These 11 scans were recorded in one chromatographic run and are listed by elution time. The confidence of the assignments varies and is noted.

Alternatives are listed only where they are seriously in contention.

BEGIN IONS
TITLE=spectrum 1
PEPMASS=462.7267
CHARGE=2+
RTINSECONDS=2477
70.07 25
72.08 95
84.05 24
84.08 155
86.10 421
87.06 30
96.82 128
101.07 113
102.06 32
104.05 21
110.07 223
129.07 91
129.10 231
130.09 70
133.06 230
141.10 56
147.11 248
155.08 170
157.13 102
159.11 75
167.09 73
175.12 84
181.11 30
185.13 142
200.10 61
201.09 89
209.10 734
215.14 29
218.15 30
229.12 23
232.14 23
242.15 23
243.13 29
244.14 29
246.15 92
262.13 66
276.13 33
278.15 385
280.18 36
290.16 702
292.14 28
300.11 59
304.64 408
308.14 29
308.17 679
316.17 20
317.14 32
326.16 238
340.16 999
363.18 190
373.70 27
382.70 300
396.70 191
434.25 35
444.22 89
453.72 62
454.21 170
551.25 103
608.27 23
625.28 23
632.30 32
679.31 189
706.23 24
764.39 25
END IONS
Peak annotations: 133.06 is y(1) +N | 246.15 is y(2) +I | 317.14 is b(2) +C[+57.0215]R | 551.25 is b(4) +PH | 276.13 is b(4)²⁺ | 608.27 is b(5) +G | 304.64 is b(5)²⁺ | 679.31 is b(6) +A | 340.16 is b(6)²⁺ | 396.70 is b(7)²⁺ +I | 229.12 is y(2)-NH3 | 300.11 is b(2)-NH3 | 453.72 is p-H2O²⁺ | 454.21 is p-NH3²⁺ | 242.15 is int(GAI) | 292.14 is int(PHG) | 363.18 is int(PHGA) | 70.07 is imm P | 86.10 is imm L/I | 87.06 is imm N | 110.07 is imm H
Leading candidate: C[+57.0215]RPHGAIN 0.50

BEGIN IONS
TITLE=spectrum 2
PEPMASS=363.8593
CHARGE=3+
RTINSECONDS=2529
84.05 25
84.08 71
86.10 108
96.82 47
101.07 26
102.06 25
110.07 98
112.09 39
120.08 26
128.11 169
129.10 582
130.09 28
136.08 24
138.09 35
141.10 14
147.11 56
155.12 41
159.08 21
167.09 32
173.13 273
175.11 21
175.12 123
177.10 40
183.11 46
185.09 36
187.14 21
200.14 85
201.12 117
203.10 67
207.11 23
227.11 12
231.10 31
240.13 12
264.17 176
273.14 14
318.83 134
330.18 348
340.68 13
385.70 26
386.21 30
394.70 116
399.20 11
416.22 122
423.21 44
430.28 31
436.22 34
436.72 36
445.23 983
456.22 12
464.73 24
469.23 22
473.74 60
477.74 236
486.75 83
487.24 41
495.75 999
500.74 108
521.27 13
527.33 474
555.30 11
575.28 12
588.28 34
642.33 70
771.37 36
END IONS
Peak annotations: 175.12 is y(1) +R | 416.22 is y(4) +PGS | 330.18 is y(6)²⁺ +SR | 394.70 is y(7)²⁺ +E | 445.23 is y(8)²⁺ +T | 495.75 is y(9)²⁺ +T | 201.12 is b(2) +VT | 399.20 is y(4)-NH3 | 555.30 is y(5)-NH3 | 642.33 is y(6)-NH3 | 771.37 is y(7)-NH3 | 385.70 is y(7)-H2O²⁺ | 436.22 is y(8)-H2O²⁺ | 486.75 is y(9)-H2O²⁺ | 487.24 is y(9)-NH3²⁺ | 183.11 is b(2)-H2O | 173.13 is a(2) | 175.11 is int(TT-CO) | 185.09 is int(TT-H2O) | 203.10 is int(TT) | 231.10 is int(TE) | 84.05 is imm E-H2O | 102.06 is imm E | 112.09 is imm R-NH3 | 436.72 is y(8)-H2O²⁺ 13C
Leading candidate: VTTESRPGSR 0.99
Molecular formula: C43H76N16O17 | Explained intensity: 55% | Bond coverage: 6 of 9 | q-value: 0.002 | Order not shown by the fragments: S5-R6, P7-S9

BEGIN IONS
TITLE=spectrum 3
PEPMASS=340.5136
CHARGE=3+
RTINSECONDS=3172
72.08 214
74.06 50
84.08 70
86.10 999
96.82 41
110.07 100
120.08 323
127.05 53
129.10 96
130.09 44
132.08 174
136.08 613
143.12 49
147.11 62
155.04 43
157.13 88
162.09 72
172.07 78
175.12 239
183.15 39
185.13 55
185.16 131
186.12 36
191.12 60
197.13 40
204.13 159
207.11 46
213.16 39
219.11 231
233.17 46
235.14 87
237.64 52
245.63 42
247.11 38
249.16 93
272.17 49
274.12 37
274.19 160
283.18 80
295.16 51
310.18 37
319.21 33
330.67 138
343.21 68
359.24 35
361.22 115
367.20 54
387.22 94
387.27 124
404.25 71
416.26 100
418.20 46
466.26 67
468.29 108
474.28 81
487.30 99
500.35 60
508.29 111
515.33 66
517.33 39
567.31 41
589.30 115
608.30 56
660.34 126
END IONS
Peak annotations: none made
Leading candidate: unknown

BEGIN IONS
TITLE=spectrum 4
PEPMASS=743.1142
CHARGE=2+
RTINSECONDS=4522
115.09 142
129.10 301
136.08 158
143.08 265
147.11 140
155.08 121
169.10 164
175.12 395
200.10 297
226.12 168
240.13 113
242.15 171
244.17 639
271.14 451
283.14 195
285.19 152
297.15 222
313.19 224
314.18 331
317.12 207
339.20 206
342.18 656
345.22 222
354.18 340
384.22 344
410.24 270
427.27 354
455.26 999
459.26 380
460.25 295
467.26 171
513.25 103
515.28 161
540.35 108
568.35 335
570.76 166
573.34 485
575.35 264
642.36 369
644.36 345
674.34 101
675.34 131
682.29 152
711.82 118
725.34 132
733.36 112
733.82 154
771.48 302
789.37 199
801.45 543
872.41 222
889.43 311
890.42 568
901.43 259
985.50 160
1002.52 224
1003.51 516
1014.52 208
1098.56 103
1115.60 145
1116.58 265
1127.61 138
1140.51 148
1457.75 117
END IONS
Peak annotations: none made
Leading candidate: not identified

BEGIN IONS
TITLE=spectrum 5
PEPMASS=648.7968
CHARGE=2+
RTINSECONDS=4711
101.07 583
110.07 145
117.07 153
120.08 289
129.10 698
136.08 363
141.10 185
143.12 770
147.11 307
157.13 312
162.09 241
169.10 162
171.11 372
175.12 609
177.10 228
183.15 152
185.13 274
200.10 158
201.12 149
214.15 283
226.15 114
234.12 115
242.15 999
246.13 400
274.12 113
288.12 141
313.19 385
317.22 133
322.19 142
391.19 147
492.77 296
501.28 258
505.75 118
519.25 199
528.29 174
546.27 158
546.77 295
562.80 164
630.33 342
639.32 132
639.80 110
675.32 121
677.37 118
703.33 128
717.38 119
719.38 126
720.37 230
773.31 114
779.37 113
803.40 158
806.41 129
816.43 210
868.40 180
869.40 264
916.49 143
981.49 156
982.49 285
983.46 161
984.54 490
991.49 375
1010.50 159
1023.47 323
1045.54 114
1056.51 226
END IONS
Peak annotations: none made
Leading candidate: no reliable match

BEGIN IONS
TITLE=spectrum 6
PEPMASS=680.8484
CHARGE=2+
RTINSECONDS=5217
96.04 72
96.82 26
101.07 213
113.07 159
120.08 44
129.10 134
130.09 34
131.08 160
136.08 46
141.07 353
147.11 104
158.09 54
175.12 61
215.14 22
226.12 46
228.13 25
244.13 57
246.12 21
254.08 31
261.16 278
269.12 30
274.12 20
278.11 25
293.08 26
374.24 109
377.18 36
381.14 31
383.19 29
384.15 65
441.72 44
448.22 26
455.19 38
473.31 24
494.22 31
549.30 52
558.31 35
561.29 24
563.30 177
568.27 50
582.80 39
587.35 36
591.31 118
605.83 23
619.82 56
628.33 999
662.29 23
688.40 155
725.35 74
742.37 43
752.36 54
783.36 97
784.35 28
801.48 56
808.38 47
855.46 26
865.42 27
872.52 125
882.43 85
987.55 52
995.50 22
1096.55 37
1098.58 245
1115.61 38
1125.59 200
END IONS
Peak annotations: none made
Leading candidate: no reliable match

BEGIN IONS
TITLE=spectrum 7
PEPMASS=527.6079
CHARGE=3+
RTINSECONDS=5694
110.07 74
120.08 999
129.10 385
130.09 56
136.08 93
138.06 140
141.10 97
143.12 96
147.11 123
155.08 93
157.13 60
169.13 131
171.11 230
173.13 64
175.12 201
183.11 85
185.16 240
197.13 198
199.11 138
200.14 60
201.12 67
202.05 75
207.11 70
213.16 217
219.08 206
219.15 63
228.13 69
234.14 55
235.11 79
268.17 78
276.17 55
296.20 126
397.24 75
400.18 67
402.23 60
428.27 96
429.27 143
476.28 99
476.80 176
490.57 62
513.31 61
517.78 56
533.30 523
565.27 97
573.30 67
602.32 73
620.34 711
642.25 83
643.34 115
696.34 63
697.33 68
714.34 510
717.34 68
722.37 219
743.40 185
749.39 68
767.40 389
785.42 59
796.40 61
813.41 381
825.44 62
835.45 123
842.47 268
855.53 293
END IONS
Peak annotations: none made
Leading candidate: not identified

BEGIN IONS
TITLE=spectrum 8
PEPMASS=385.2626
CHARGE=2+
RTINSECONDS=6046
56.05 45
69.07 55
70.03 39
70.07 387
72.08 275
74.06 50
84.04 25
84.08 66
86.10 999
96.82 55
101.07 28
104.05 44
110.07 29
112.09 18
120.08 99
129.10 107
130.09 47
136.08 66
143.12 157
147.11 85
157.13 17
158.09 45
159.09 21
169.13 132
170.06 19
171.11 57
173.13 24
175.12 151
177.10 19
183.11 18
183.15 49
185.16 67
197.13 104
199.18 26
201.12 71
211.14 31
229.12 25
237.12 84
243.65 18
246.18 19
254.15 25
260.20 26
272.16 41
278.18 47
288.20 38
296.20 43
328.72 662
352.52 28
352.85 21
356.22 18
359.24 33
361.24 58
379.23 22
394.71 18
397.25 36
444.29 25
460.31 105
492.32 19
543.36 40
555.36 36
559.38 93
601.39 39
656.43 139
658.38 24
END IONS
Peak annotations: 147.11 is y(1) +K | 361.24 is y(3) +IT | 460.31 is y(4) +V | 559.38 is y(5) +V | 656.43 is y(6) +P | 328.72 is y(6)²⁺ | 211.14 is b(2) +LP | 129.10 is y(1)-H2O | 130.09 is y(1)-NH3 | 183.15 is a(2) | 169.13 is int(PV-CO) | 197.13 is int(PV) | 296.20 is int(PVV) | 70.07 is imm P | 72.08 is imm V | 74.06 is imm T | 84.08 is imm K-NH3 | 86.10 is imm L/I
Leading candidate: LPVVITK 0.60

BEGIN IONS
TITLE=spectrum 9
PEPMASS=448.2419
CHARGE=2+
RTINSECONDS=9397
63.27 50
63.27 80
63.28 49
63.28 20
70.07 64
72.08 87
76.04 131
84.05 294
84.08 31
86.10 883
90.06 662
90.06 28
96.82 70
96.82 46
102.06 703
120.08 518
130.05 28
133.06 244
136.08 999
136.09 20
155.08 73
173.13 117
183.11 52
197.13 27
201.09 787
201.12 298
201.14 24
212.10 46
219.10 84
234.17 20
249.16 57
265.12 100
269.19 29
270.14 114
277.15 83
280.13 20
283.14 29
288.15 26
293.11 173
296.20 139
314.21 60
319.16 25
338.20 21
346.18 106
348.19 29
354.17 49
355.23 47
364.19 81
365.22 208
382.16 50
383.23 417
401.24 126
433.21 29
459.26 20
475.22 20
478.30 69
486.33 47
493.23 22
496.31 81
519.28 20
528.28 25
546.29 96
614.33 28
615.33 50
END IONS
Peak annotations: 90.06 is y(1) +A | 219.10 is y(2) +E | 382.16 is y(3) +Y | 201.12 is b(2) +LS | 314.21 is b(3) +I | 401.24 is b(4) +S | 201.09 is y(2)-H2O | 183.11 is b(2)-H2O | 296.20 is b(3)-H2O | 383.23 is b(4)-H2O | 496.31 is b(5)-H2O | 173.13 is a(2) | 249.16 is int(LY-CO) | 265.12 is int(YE-CO) | 270.14 is int(SIS-H2O) | 277.15 is int(LY) | 288.15 is int(SIS) | 293.11 is int(YE) | 346.18 is int(SLY-H2O) | 364.19 is int(SLY) | 493.23 is int(SLYE) | 84.05 is imm E-H2O | 86.10 is imm L/I | 102.06 is imm E | 136.08 is imm Y
Leading candidate: LSISLYEA 0.85
Molecular formula: C41H66N8O14 | Explained intensity: 72% | Bond coverage: 6 of 7 | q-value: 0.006 | Order not shown by the fragments: L1-S2

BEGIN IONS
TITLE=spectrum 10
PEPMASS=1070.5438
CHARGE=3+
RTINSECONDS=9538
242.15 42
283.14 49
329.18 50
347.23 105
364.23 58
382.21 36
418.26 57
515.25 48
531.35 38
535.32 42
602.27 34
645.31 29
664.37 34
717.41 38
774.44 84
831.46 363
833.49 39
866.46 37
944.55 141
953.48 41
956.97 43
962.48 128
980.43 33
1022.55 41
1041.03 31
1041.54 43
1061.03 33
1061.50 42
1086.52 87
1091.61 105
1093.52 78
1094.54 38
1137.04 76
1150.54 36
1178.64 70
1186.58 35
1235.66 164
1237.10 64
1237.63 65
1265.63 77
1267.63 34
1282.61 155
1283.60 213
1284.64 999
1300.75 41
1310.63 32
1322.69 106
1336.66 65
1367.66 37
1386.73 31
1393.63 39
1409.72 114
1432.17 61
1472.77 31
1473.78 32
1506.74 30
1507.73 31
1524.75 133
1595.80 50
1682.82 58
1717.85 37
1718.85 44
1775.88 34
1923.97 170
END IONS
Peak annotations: none made
Leading candidate: unknown

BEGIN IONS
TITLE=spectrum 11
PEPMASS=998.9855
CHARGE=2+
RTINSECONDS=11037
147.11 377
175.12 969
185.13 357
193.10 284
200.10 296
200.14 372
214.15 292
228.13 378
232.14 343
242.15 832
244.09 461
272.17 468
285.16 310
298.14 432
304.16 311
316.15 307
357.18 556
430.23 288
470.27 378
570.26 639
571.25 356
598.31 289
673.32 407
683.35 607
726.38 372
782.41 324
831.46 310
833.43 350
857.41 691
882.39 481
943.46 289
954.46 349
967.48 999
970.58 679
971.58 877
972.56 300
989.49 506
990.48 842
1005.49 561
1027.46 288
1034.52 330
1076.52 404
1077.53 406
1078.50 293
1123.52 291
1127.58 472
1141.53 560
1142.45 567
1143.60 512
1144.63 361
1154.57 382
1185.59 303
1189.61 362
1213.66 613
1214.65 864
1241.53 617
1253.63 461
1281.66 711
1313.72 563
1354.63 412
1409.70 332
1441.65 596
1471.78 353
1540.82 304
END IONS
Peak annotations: 244.09 is b(3) +GDA | 357.18 is b(4) +L | 470.27 is b(5) +L | 598.31 is b(6) +Q | 726.38 is b(7) +Q | 857.41 is b(8) +M | 954.46 is b(9) +P | 242.15 is y(3)-H2O | 1123.52 is y(12)-NH3 | 990.48 is p-NH3²⁺
Leading candidate: GDALLQQMPINGPDTADALG 0.80

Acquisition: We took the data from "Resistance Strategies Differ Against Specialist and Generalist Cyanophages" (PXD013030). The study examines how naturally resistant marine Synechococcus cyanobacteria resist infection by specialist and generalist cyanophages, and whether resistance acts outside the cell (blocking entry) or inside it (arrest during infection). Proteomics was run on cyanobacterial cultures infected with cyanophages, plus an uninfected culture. Sample conditions: organism: Synechococcus; treatment: cyanophage infection. Digestion enzyme: trypsin. The peptide ions were fragmented by HCD; the mass spectrometer was Q Exactive.